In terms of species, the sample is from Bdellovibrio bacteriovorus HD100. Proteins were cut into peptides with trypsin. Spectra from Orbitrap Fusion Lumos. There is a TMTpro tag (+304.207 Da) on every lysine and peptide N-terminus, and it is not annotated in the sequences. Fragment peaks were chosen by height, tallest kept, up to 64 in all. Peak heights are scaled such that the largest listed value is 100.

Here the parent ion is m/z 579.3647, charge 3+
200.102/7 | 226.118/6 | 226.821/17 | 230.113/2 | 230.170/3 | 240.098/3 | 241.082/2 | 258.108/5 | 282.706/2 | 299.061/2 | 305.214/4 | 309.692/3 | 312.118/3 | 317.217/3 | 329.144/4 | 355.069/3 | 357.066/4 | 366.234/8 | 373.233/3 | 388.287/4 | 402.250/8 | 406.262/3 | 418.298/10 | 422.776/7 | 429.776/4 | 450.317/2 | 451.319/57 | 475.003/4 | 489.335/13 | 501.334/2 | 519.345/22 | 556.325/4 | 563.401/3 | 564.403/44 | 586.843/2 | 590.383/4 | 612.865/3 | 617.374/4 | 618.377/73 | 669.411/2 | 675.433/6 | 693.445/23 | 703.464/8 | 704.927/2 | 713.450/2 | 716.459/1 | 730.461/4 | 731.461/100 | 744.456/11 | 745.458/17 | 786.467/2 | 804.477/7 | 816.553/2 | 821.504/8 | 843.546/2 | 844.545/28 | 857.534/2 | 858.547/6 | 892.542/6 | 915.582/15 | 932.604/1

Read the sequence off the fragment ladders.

The precursor ion at m/z 579.3647 carries charge 3+, so its neutral mass is 1735.072 Da.

y series from the C-terminal end, starting value H2O + H+ (19.018):
y1 451.319: +432.301 = K(+304.21)
y2 564.403: +113.084 = L/I
y3 693.445: +129.042 = E
y4 821.504: +128.059 = Q
y5 892.542: +71.038 = A
Intact peptide (MH+) less the final y ion: 843.54 = a stretch of undetermined residues

b-ion series, N-terminus onward, starting at 1.007 (a proton):
b1 418.298: +417.291 = L/I with the terminal +304.21
b2 489.335: +71.037 = A
b3 618.377: +129.042 = E
b4 731.461: +113.084 = L/I
b5 844.545: +113.084 = L/I
b6 915.582: +71.037 = A

The matched peptide is LAELLAQELK, calculated mass 1735.074 Da. These steps cannot tell L from I.

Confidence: 0.99
Matched peaks: 731.461 (b4) | 618.377 (b3) | 451.319 (y1) | 564.403 (y2) | 844.545 (b5) | 693.445 (y3) | 915.582 (b6) | 489.335 (b2) | 418.298 (b1) | 402.250 (y4-H2O 2+) | 821.504 (y4) | 703.464 (a4) | 804.477 (y4-NH3) | 200.102 (int. AQ) | 675.433 (y3-H2O) | 892.542 (y5) | 258.108 (int. QE) | 329.144 (int. AQE) | 305.214 (cleaved tag) | 590.383 (a3) | 240.098 (int. QE-H2O) | 816.553 (a5) | 230.113 (int. QE-CO) | 713.450 (b4-H2O) | 282.706 (y2 2+)